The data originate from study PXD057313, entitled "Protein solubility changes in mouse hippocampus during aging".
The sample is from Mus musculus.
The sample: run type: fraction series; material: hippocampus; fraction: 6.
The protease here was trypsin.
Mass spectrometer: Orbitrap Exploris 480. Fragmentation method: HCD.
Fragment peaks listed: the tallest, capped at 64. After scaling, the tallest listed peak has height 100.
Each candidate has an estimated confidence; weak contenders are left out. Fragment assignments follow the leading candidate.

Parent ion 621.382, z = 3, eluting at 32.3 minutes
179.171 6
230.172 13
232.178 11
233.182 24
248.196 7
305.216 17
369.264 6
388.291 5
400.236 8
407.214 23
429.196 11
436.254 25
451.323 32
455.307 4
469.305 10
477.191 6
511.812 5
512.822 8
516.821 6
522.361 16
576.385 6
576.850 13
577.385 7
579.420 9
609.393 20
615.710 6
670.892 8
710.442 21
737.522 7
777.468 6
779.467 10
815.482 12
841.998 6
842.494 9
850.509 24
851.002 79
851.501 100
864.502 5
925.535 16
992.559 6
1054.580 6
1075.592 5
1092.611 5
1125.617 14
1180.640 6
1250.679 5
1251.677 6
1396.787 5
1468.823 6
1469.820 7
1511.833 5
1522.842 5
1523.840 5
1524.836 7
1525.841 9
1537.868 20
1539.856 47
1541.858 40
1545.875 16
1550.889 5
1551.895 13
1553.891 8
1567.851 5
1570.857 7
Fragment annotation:
- y1+, 451.323
- y2+, 522.361
- y3+, 609.393
- y4+, 710.442
- y6+, 925.535
- y7+, 1054.580
- y8+, 1125.617
- b1+, 737.522
- b1++, 369.264
- b3++, 469.305
- b4++, 512.822
- b5++, 576.850
- b7++, 670.892
- p-NH3+++, 615.710
- intact tag, 305.216
Suggested sequence: [TMTpro]-K[TMTpro]AESQTSAK[TMTpro] 0.99
Calculated monoisotopic mass: 1861.1091 Da | Share of listed intensity explained: 23% | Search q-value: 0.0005 | Measured neutral mass: 1861.124 Da | Order taken from the database: none